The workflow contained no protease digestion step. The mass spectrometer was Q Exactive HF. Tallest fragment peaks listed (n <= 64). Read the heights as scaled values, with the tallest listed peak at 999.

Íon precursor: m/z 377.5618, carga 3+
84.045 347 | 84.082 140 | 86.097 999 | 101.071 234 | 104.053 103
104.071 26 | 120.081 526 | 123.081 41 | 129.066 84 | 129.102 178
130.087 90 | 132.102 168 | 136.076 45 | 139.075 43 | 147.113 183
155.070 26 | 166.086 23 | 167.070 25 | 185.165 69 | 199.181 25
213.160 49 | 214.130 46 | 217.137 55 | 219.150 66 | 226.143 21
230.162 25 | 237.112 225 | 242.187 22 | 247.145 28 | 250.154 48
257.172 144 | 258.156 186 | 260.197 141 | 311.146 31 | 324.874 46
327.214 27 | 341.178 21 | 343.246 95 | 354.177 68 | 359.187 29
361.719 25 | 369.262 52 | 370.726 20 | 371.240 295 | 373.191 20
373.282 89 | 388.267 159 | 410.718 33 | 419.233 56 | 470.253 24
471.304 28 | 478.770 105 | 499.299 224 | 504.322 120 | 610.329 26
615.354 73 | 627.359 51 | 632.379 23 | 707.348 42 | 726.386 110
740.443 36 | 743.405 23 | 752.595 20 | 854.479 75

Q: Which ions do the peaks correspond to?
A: {"y1": 147.11, "y2": 260.20, "y3": 373.28, "y4": 504.32, "y5": 632.38, "b2": 258.16, "b3": 371.24, "b4": 499.30, "b4 2+": 250.15, "b5": 627.36, "y1-H2O": 129.10, "y1-NH3": 130.09, "y2-H2O": 242.19, "y5-NH3": 615.35, "y6-NH3": 743.41, "b5-NH3": 610.33, "a2": 230.16, "a3": 343.25, "a4": 471.30, "internal QML": 373.19, "imm(Q-NH3)": 84.05, "imm(K-NH3)": 84.08, "imm(L/I)": 86.10, "imm(Q)": 101.07, "imm(M)": 104.05}

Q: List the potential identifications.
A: RTLQQMLLK, probability 0.99

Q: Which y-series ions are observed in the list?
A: y1, y2, y3, y4 and y5.

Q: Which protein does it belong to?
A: Inositol 1,4,5-trisphosphate-gated calcium channel ITPR3 (ITPR3, Q14573), residues 1667 to 1675.

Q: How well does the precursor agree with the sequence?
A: Expected m/z 377.5620; deviation -0.5 ppm.

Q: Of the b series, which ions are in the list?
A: b2, b3, b4 and b5.